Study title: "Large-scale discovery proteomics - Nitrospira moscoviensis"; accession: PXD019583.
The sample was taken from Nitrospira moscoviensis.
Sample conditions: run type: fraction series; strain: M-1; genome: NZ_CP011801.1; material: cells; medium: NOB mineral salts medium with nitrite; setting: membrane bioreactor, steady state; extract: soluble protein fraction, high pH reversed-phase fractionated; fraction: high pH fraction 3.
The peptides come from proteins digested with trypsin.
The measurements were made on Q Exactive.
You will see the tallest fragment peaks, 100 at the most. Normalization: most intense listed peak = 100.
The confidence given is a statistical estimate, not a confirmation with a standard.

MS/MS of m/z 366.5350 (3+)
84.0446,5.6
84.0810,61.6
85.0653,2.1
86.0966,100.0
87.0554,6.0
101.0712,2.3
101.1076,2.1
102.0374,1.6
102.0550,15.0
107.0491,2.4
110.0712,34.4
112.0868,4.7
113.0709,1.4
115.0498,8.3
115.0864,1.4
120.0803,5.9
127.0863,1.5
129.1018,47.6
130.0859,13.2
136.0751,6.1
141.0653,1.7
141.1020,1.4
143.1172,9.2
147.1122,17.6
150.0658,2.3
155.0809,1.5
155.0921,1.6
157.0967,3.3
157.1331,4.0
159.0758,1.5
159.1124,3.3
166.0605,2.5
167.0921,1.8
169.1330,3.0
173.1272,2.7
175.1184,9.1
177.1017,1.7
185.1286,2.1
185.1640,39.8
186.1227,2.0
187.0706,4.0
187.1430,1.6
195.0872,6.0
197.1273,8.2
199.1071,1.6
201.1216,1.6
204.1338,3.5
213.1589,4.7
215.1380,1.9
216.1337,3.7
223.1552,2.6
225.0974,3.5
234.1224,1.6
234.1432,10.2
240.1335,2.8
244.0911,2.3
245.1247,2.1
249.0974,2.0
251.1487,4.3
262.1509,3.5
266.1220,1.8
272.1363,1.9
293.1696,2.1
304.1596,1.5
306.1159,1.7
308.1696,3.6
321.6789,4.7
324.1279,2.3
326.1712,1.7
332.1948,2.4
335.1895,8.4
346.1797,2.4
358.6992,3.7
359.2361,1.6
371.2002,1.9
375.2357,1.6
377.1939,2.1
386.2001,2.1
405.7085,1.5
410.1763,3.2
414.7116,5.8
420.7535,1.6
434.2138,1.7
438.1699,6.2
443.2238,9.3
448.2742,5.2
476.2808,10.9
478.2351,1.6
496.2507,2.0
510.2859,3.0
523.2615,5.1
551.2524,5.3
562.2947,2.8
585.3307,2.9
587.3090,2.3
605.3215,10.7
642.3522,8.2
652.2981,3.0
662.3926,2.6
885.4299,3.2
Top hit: LVGGEGHITSK [very strong, 99%]
Modifications: none | Chemical formula: C47H80N14O16 | Precursor error: -4.1 ppm | Share of listed intensity explained: 72% | Taxon: Nitrospira moscoviensis | Precursor neutral mass: 1096.583 Da | Order not fixed by the main ion series: L1-V2
Assignments:
147.11: y1
234.14: y2
335.19: y3
448.27: y4
585.33: y5
293.17: y5^2+
642.35: y6
321.68: y6^2+
386.20: y7^2+
414.71: y8^2+
885.43: y9
443.22: y9^2+
213.16: b2
129.10: y1-H2O
130.09: y1-NH3
216.13: y2-H2O
377.19: y7-H2O^2+
405.71: y8-H2O^2+
434.21: y9-H2O^2+
185.16: a2
87.06: internal GG-CO
115.05: internal GG
157.10: internal VG
159.08: internal GE-CO
167.09: internal GH-CO
187.07: internal GE
187.14: internal IT-CO
195.09: internal GH
197.13: internal IT-H2O
215.14: internal IT
223.16: internal HI-CO
244.09: internal GGE
251.15: internal HI
306.12: internal EGH-H2O
308.17: internal GHI
324.13: internal EGH
84.04: imm. E-H2O
84.08: imm. K-NH3
86.10: imm. L/I
101.11: imm. K
102.06: imm. E
110.07: imm. H